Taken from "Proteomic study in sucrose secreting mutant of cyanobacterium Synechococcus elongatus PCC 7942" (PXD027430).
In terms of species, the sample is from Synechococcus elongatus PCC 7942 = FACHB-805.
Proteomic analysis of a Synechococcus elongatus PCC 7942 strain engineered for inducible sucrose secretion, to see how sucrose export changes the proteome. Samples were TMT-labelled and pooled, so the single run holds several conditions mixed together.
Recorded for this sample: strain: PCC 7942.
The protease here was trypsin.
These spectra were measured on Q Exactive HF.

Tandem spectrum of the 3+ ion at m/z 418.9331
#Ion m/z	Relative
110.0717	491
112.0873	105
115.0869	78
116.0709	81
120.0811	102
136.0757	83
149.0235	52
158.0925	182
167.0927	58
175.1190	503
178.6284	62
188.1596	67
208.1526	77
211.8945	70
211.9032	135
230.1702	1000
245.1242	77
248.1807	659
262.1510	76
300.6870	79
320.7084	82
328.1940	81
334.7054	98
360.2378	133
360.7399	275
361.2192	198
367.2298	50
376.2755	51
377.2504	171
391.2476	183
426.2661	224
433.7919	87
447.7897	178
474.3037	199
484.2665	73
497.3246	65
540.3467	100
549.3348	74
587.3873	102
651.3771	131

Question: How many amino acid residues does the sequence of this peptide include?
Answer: Its length is 9 residues.

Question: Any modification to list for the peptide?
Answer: Yes (a TMT 6/10/11-plex tag on the N-terminus).

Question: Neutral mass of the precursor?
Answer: A neutral mass of 1253.777 Da follows from (m/z − 1.00728) × 3.

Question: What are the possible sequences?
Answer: {"(tmt)-RGPQLIVSR": "99%"}

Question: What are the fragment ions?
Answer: 112.0873 is imm. R-NH3, 158.0925 is y1-NH3, 175.1190 is y1, 230.1702 is cleaved tag, 245.1242 is y2-NH3, 262.1510 is y2, 334.7054 is b4^2+, 361.2192 is y3, 391.2476 is b5^2+, 426.2661 is b2-NH3, 447.7897 is b6^2+, 474.3037 is y4, 497.3246 is b7^2+, 540.3467 is b3, 587.3873 is y5, 651.3771 is b4-NH3

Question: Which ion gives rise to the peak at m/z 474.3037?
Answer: Identity of m/z 474.3037: y4 - the last 4 residues (IVSR), charge 1+.